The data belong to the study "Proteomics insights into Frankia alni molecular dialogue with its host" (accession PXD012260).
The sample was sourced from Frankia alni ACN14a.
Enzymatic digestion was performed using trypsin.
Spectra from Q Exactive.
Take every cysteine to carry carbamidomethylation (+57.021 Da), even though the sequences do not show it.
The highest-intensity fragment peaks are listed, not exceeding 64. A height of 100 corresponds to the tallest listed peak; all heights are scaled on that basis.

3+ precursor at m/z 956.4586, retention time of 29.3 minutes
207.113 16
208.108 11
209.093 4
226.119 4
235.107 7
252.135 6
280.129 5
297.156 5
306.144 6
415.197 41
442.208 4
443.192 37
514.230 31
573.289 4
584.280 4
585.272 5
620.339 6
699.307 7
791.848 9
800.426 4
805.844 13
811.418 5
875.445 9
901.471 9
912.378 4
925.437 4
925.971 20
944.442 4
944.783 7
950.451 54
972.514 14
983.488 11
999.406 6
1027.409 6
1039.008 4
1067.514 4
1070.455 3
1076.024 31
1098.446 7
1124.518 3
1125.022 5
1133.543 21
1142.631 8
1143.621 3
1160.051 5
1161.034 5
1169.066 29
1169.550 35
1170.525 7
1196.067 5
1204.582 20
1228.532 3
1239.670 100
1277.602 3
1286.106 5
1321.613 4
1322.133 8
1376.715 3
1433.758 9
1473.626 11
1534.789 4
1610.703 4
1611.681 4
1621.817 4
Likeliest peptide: QPAYAADGQDTGASTGHPGIATARPVQET
ID confidence: 99%
Mods: none | Elemental formula: C120H187N37O45 | Explained intensity: 80% | Cleavages seen: 19 of 28 | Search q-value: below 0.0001 | Precursor neutral mass: 2866.354 Da | Order not shown by the fragments: Q1-P2, G8-Q9, G12-A13, G19-I20, A23-R24, P25-T29
Fragment ions: 573.289 is y5; 800.426 is y7 +AR; 901.471 is y8 +T; 972.514 is y9 +A; 1142.631 is y11 +GI; 1239.670 is y12 +P; 620.339 is y12 2+; 1376.715 is y13 +H; 1433.758 is y14 +G; 1534.789 is y15 +T; 1621.817 is y16 +S; 811.418 is y16 2+; 875.445 is y18 2+ +GA; 925.971 is y19 2+ +T; 983.488 is y20 2+ +D; 1076.024 is y22 2+ +GQ; 1133.543 is y23 2+ +D; 1169.066 is y24 2+ +A; 1204.582 is y25 2+ +A; 1286.106 is y26 2+ +Y; 1321.613 is y27 2+ +A; 226.119 is b2 +QP; 297.156 is b3 +A; 1039.008 is y21-NH3 2+; 1067.514 is y22-NH3 2+; 1124.518 is y23-H2O 2+; 1125.022 is y23-NH3 2+; 1160.051 is y24-H2O 2+; 1196.067 is y25-NH3 2+; 1277.602 is y26-NH3 2+; 208.108 is b2-H2O; 209.093 is b2-NH3; 280.129 is b3-NH3; 442.208 is b4-H2O; 443.192 is b4-NH3; 514.230 is b5-NH3; 584.280 is b6-H2O; 585.272 is b6-NH3; 699.307 is b7-H2O; 999.406 is b10-H2O; 1228.532 is b13-H2O; 1473.626 is b16-H2O; 1610.703 is b17-H2O; 1611.681 is b17-NH3; 805.844 is b17-H2O 2+; 950.451 is prec-H2O 3+; 207.113 is internal AY-CO; 235.107 is internal AY; 306.144 is internal AYA